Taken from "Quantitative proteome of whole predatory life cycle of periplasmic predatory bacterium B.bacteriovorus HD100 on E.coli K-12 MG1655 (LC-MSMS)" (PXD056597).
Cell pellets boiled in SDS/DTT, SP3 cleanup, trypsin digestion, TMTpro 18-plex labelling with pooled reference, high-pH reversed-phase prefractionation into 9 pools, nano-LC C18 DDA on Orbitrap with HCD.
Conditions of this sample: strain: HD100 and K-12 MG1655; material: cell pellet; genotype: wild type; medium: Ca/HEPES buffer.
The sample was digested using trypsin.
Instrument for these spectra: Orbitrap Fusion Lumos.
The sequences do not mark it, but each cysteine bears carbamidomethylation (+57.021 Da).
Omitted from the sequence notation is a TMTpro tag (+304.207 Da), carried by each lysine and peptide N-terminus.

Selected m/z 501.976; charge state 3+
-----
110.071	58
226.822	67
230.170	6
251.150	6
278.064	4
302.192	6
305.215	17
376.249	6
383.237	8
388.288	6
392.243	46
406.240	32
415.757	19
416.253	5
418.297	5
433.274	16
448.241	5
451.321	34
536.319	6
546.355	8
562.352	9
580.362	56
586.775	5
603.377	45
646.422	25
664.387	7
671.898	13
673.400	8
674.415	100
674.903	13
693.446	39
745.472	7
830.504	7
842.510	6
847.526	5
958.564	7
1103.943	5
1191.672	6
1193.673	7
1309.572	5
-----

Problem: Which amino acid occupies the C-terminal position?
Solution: Lysine, symbol K.

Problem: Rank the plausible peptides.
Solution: {"QLGAHLEK": 0.99}

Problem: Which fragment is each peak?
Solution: {"451.321": "y1", "580.362": "y2", "693.446": "y3", "830.504": "y4", "415.757": "y4++", "958.564": "y6", "433.274": "b1", "546.355": "b2", "603.377": "b3", "674.415": "b4", "406.240": "b5++", "562.352": "y2-H2O", "646.422": "a4", "251.150": "int. HL", "110.071": "imm. H", "305.215": "whole tag"}

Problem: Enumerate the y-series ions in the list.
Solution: y1, y2, y3, y4 and y6.

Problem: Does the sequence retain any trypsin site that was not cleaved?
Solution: No, none.